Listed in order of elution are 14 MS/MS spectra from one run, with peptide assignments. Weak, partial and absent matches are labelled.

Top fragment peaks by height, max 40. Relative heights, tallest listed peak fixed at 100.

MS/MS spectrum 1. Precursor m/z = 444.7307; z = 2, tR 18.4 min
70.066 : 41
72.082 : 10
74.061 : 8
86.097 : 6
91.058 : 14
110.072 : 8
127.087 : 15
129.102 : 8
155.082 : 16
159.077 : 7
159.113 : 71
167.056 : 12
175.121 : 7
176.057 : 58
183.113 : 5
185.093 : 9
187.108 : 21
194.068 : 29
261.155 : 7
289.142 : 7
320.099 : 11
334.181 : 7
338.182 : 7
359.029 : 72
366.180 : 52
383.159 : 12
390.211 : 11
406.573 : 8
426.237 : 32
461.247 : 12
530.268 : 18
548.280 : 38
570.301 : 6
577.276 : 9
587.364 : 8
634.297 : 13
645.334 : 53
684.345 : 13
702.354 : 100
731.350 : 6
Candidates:
1) SVGPSASQR, probability 0.99
Ion assignments: 70.066 -> immonium P, 72.082 -> immonium V, 127.087 -> internal GP-CO, 155.082 -> internal GP, 159.077 -> internal SA, 159.113 -> a2, 175.121 -> y1, 185.093 -> internal PS, 187.108 -> b2, 390.211 -> y3, 461.247 -> y4, 530.268 -> y5-H2O, 548.280 -> y5, 645.334 -> y6, 684.345 -> y7-H2O, 702.354 -> y7

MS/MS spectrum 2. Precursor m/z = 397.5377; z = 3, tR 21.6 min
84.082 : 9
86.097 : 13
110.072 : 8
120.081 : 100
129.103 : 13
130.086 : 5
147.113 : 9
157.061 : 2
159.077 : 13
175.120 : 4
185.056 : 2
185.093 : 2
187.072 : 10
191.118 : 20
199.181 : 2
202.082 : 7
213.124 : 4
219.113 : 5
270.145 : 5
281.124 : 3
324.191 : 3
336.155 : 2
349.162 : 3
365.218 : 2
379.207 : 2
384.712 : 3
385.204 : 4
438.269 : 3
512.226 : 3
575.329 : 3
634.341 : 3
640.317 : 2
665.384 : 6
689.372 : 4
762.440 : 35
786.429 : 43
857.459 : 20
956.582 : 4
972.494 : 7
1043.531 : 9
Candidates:
1) FADAPNHYKK, probability 0.99
Ion assignments: 84.082 -> immonium K-NH3, 110.072 -> immonium H, 120.081 -> immonium F, 129.103 -> y1-H2O, 130.086 -> y1-NH3, 147.113 -> y1, 159.077 -> internal AD-CO, 187.072 -> internal AD, 191.118 -> a2, 219.113 -> b2, 349.162 -> internal PNH, 385.204 -> y6-NH3^2, 438.269 -> y3, 512.226 -> internal PNHY, 575.329 -> y4, 640.317 -> internal PNHYK, 689.372 -> y5, 786.429 -> y6, 857.459 -> y7, 972.494 -> y8, 1043.531 -> y9

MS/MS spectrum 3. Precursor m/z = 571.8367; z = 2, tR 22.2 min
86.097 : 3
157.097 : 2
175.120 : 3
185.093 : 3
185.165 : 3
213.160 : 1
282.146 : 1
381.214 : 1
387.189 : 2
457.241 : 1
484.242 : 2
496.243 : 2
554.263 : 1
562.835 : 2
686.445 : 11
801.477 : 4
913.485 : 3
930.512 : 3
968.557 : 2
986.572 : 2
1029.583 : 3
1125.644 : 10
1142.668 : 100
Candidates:
1) IVEDINKRR, probability 0.99
Ion assignments: 86.097 -> immonium L/I, 175.120 -> y1, 185.165 -> a2, 213.160 -> b2, 562.835 -> precursor-H2O^2, 686.445 -> y5, 801.477 -> y6, 913.485 -> y7-NH3, 930.512 -> y7, 968.557 -> b8, 1029.583 -> y8, 1142.668 -> precursor

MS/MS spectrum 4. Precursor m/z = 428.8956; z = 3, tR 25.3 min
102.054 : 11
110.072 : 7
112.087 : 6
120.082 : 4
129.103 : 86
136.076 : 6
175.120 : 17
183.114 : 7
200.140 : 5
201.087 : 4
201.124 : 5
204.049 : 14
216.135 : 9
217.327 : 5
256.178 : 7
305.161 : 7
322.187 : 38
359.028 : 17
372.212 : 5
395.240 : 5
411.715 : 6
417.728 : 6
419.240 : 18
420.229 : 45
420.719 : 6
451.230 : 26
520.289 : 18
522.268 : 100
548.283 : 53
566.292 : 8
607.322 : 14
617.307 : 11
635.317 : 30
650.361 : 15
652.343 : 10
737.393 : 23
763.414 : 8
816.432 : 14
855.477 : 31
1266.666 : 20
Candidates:
1) RVYESKAEFR, probability 0.99
Ion assignments: 102.054 -> immonium E, 112.087 -> immonium R-NH3, 120.082 -> immonium F, 136.076 -> immonium Y, 175.120 -> y1, 200.140 -> internal KA, 201.087 -> internal AE, 216.135 -> internal SK, 256.178 -> b2, 305.161 -> y2-NH3, 322.187 -> y2, 417.728 -> b7^2, 419.240 -> b3, 451.230 -> y3, 520.289 -> a4, 522.268 -> y4, 548.283 -> b4, 607.322 -> a5, 617.307 -> b5-H2O, 635.317 -> b5, 650.361 -> y5, 737.393 -> y6, 763.414 -> b6, 816.432 -> b7-H2O

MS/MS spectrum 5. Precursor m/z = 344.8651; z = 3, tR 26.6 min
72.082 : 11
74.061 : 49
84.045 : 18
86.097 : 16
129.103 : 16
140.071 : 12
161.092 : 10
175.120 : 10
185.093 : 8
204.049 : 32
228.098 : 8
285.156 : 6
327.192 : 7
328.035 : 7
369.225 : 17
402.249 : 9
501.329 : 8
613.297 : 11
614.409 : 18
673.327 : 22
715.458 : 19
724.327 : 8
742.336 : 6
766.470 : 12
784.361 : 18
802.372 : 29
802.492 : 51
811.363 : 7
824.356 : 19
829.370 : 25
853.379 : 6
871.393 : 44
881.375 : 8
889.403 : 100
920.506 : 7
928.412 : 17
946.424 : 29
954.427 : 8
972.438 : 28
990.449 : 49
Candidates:
1) ETSTIIRGR, probability 0.99
Ion assignments: 74.061 -> immonium T, 84.045 -> immonium E-H2O, 86.097 -> immonium L/I, 175.120 -> y1, 501.329 -> y4, 614.409 -> y5, 715.458 -> y6, 802.492 -> y7

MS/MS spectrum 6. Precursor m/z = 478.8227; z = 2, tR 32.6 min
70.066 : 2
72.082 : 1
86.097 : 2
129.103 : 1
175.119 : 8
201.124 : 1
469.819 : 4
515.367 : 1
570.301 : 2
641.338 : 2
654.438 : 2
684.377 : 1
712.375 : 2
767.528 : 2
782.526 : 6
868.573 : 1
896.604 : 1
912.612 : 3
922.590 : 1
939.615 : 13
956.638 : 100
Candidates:
1) ATLRLVKR, probability 0.90
Ion assignments: 72.082 -> immonium V, 86.097 -> immonium L/I, 175.119 -> y1, 469.819 -> precursor-H2O^2, 515.367 -> y4, 654.438 -> b6, 767.528 -> y6-NH3, 782.526 -> b7, 868.573 -> y7-NH3, 956.638 -> precursor

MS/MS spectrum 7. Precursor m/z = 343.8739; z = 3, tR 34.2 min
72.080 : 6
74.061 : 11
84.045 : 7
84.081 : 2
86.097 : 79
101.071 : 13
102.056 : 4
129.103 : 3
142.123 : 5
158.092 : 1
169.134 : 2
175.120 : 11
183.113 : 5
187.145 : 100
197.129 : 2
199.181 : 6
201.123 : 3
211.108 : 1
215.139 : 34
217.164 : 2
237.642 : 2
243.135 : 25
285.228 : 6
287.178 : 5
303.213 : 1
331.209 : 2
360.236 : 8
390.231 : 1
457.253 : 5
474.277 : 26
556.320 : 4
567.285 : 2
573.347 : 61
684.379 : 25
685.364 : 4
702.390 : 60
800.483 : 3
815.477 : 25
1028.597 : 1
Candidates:
1) TIIEVNGKR, probability 0.99
Ion assignments: 72.080 -> immonium V, 74.061 -> a1, 84.045 -> immonium E-H2O, 84.081 -> immonium K-NH3, 86.097 -> immonium L/I, 102.056 -> immonium E, 158.092 -> y1-NH3, 175.120 -> y1, 187.145 -> a2, 197.129 -> b2-H2O, 215.139 -> b2, 237.642 -> y4^2, 243.135 -> internal IE, 287.178 -> y5^2, 303.213 -> y2, 360.236 -> y3, 457.253 -> y4-NH3, 474.277 -> y4, 556.320 -> y5-NH3, 573.347 -> y5, 684.379 -> y6-H2O, 685.364 -> y6-NH3, 702.390 -> y6, 815.477 -> y7

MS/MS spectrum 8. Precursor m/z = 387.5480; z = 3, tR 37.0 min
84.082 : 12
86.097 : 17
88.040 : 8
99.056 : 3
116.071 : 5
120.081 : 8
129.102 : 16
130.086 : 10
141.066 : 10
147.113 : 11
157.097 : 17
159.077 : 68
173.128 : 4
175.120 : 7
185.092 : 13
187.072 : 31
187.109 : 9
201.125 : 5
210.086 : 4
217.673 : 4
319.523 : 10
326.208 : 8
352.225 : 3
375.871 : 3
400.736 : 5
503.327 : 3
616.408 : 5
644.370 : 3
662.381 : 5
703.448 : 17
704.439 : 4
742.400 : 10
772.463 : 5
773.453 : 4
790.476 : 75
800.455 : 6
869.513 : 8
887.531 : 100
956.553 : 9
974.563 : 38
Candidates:
1) DASPSSIRSLK, probability 0.99
Ion assignments: 84.082 -> immonium K-NH3, 86.097 -> immonium L/I, 88.040 -> a1, 129.102 -> y1-H2O, 130.086 -> y1-NH3, 147.113 -> y1, 157.097 -> internal SP-CO, 159.077 -> a2, 173.128 -> internal SI-CO, 185.092 -> internal SP, 187.072 -> b2, 201.125 -> internal SI, 352.225 -> y6^2, 503.327 -> y4, 616.408 -> y5, 703.448 -> y6, 772.463 -> y7-H2O, 773.453 -> y7-NH3, 790.476 -> y7, 869.513 -> y8-H2O, 887.531 -> y8, 956.553 -> y9-H2O, 974.563 -> y9

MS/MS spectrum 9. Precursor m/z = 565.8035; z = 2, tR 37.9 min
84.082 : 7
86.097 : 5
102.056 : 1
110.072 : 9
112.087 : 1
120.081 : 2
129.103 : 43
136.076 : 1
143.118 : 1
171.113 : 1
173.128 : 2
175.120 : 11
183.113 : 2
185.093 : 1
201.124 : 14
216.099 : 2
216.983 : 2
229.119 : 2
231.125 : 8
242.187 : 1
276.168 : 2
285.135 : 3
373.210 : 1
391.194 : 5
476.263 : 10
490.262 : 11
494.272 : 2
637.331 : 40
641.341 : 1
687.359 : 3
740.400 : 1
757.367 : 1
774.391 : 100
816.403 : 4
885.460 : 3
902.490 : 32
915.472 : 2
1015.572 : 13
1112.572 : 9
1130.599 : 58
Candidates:
1) DIKHFVSER, probability 0.99
Ion assignments: 84.082 -> immonium K-NH3, 86.097 -> immonium L/I, 102.056 -> immonium E, 110.072 -> immonium H, 112.087 -> immonium R-NH3, 120.081 -> immonium F, 175.120 -> y1, 201.124 -> a2, 229.119 -> b2, 242.187 -> internal IK, 285.135 -> internal HF, 391.194 -> y3, 476.263 -> b4-H2O, 490.262 -> y4, 494.272 -> b4, 637.331 -> y5, 641.341 -> b5, 757.367 -> y6-NH3, 774.391 -> y6, 885.460 -> y7-NH3, 902.490 -> y7, 1015.572 -> y8, 1130.599 -> precursor

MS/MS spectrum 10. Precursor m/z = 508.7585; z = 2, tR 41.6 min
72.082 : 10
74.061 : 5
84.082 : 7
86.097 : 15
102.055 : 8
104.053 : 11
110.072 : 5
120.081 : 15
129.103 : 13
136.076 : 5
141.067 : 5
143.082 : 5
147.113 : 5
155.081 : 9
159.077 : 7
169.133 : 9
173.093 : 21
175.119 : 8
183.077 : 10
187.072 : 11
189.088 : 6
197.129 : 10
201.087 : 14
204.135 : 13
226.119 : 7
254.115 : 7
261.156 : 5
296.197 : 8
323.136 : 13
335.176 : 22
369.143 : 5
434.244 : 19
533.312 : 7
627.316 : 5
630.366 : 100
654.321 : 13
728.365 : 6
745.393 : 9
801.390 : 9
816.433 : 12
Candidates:
1) EAADPVVMGK, probability 0.99
Ion assignments: 72.082 -> immonium V, 84.082 -> immonium K-NH3, 102.055 -> a1, 104.053 -> immonium M, 129.103 -> y1-H2O, 143.082 -> internal AA, 147.113 -> y1, 159.077 -> internal AD-CO, 169.133 -> internal PV-CO, 173.093 -> a2, 183.077 -> b2-H2O, 187.072 -> internal AD, 197.129 -> internal PV, 201.087 -> b2, 204.135 -> y2, 254.115 -> b3-H2O, 296.197 -> internal PVV, 335.176 -> y3, 369.143 -> b4-H2O, 434.244 -> y4, 533.312 -> y5, 630.366 -> y6, 728.365 -> y7-NH3, 745.393 -> y7, 816.433 -> y8

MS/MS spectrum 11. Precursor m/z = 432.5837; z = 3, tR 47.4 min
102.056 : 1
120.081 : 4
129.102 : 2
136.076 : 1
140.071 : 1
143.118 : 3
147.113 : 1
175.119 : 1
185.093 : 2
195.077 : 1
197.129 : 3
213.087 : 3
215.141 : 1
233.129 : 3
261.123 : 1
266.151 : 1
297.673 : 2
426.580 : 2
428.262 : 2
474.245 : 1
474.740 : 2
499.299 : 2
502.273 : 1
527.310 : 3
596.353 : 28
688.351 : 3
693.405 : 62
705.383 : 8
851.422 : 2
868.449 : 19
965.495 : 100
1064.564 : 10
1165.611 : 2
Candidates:
1) EIFQKKFLDK, probability 0.60
2) AGERGLRGAPGVR, probability 0.05
More than one sequence is compatible with the scan.
Ion assignments for the first candidate: 102.056 -> a1, 120.081 -> immonium F, 129.102 -> y1-H2O, 147.113 -> y1, 215.141 -> a2, 426.580 -> precursor-H2O^3, 527.310 -> y8^2
Probably co-isolated: ETVPYWTRSR, 3+, precursor 432.22. Ions: 175.119 -> y1, 705.383 -> y5, 965.495 -> y7, 1064.564 -> y8, 1165.611 -> y9

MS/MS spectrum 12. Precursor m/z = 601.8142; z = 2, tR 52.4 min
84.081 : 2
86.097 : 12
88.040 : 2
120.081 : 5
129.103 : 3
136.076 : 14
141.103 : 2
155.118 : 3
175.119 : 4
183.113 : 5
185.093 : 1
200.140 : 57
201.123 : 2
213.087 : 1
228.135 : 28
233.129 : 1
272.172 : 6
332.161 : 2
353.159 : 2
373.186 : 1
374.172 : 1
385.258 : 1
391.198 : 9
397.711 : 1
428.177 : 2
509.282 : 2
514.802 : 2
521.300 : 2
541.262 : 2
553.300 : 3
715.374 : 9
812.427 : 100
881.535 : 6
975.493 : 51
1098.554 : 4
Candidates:
1) NIYPDSQIPR, probability 0.99
Ion assignments: 86.097 -> immonium L/I, 88.040 -> immonium D, 136.076 -> immonium Y, 175.119 -> y1, 185.093 -> internal PD-CO, 200.140 -> a2, 213.087 -> internal PD, 228.135 -> b2, 272.172 -> y2, 373.186 -> b3-H2O, 374.172 -> b3-NH3, 385.258 -> y3, 391.198 -> b3, 397.711 -> y7-H2O^2, 428.177 -> internal PDSQ, 541.262 -> internal PDSQI, 715.374 -> y6, 812.427 -> y7, 975.493 -> y8

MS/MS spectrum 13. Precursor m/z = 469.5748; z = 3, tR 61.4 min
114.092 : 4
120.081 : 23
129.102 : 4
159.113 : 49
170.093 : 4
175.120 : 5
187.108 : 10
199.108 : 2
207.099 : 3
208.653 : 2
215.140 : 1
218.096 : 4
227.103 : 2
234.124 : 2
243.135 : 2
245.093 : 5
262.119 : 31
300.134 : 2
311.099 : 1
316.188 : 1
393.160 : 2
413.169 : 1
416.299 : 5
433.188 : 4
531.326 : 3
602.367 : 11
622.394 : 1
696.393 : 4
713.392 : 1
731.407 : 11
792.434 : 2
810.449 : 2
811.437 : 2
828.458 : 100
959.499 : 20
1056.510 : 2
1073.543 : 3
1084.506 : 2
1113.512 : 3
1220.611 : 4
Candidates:
1) SVFNMPEADLKR, probability 0.99
Ion assignments: 120.081 -> immonium F, 159.113 -> a2, 175.120 -> y1, 187.108 -> b2, 199.108 -> internal PE-CO, 208.653 -> y3^2, 227.103 -> internal PE, 234.124 -> internal FN-CO, 262.119 -> internal FN, 393.160 -> internal FNM, 413.169 -> internal PEAD, 416.299 -> y3, 531.326 -> y4, 602.367 -> y5, 713.392 -> y6-H2O, 731.407 -> y6, 810.449 -> y7-H2O, 811.437 -> y7-NH3, 828.458 -> y7, 959.499 -> y8, 1056.510 -> y9-NH3, 1073.543 -> y9, 1220.611 -> y10

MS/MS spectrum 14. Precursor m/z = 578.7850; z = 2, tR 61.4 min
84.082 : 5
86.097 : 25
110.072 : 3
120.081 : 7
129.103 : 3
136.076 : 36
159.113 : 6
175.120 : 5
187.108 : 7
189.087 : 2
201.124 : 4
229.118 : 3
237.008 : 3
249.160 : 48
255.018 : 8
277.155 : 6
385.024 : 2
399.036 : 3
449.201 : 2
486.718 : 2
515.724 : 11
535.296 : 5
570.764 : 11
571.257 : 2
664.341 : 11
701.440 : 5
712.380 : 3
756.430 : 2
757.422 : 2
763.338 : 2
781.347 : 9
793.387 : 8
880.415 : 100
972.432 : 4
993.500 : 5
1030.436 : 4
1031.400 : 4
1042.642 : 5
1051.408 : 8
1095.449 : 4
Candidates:
1) YISEENFRV, probability 0.99
Ion assignments: 86.097 -> immonium L/I, 120.081 -> immonium F, 136.076 -> immonium Y, 201.124 -> internal IS, 249.160 -> a2, 277.155 -> b2, 535.296 -> y4, 664.341 -> y5, 793.387 -> y6, 880.415 -> y7, 993.500 -> y8

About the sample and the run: The sample comes from Homo sapiens. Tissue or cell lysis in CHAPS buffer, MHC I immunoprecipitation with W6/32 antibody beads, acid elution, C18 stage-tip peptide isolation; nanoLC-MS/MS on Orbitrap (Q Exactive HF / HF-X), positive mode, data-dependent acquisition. Prep note: protease digestion skipped.